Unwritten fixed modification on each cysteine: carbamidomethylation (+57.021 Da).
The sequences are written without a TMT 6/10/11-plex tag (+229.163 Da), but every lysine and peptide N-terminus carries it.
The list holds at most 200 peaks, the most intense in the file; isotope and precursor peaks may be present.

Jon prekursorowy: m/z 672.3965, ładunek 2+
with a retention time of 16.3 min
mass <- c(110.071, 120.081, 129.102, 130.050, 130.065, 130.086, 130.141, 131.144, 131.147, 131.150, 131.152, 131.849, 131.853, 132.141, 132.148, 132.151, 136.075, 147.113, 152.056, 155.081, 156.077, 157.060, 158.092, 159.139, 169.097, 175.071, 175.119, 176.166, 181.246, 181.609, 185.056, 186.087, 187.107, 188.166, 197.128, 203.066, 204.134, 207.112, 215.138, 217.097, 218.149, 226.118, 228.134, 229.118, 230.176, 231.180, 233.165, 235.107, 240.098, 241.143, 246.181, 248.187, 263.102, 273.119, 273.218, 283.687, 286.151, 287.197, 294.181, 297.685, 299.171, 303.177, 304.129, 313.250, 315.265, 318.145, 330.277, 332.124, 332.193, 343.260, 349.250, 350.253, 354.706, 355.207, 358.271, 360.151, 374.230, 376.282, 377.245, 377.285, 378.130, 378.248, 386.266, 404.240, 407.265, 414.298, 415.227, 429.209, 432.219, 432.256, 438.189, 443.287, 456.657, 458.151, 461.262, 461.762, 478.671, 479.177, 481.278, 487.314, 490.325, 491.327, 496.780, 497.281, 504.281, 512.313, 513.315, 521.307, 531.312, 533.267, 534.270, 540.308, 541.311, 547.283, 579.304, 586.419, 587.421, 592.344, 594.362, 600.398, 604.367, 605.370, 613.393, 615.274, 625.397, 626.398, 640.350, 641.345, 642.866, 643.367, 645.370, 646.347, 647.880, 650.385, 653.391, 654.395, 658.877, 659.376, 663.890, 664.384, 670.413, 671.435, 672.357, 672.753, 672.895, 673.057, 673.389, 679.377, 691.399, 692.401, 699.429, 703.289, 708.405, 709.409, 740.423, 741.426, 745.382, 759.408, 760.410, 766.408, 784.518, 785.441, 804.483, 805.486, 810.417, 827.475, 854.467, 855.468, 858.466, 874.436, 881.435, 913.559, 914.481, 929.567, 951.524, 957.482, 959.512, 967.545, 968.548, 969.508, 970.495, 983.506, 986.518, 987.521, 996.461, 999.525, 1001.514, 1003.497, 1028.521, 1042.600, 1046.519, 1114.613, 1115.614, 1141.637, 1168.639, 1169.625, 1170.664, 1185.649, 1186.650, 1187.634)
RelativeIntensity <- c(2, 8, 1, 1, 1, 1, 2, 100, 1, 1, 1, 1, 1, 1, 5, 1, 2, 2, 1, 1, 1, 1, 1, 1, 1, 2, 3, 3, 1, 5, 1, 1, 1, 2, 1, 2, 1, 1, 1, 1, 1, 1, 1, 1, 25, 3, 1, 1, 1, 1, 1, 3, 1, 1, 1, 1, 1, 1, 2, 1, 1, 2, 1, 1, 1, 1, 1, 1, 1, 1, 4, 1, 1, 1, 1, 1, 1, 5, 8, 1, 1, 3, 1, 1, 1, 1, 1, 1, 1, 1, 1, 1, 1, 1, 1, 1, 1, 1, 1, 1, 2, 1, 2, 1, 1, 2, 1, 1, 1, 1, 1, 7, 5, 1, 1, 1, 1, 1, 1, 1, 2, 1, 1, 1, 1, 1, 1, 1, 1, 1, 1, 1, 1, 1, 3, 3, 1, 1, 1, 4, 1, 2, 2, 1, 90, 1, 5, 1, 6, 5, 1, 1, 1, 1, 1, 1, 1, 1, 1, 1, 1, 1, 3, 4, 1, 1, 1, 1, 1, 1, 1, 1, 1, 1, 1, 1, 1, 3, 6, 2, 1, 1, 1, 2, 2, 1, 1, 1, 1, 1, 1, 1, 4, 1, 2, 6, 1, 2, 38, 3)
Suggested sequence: FYISNNK
Match confidence: 99%
Mods: only the fixed ones; Chemical formula: C57[13C]8H100N12[15N]2O16; Precursor mass error: +9.9 ppm; Bond coverage: 6 of 6; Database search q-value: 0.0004; Observed mass: 1342.778 Da; Specificity: one end was not made by the enzyme
Fragment assignments: 131.144 = reporter ion, 120.081 = imm(F), 377.245 = b1, 540.308 = b2, 691.399 = y4, 692.401 = y4 iso1, 673.389 = y4-H2O, 541.311 = b2 iso1, 376.282 = y1, 349.250 = a1, 378.248 = b1 iso1, 653.391 = b3, 804.483 = y5, 967.545 = y6, 130.141 = reporter ion, 136.075 = imm(Y), 512.313 = a2, 490.325 = y2, 604.367 = y3, 350.253 = a1 iso1, 131.147 = reporter ion, 513.315 = a2 iso1, 625.397 = a3, 663.890 = prec-NH3^2, 740.423 = b4, 377.285 = y1 iso1, 131.150 = reporter ion, 605.370 = y3 iso1, 131.152 = reporter ion, 491.327 = y2 iso1, 358.271 = y1-H2O, 854.467 = b5, 429.209 = internal ISNN

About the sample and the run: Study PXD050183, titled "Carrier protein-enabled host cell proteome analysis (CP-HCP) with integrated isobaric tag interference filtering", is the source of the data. The sample material stems from Escherichia coli. Conditions of this sample: strain: DH5-alpha; material: cell lysate digest; medium: LB broth. Digest: trypsin. Instrument: Orbitrap Fusion; fragmentation: HCD.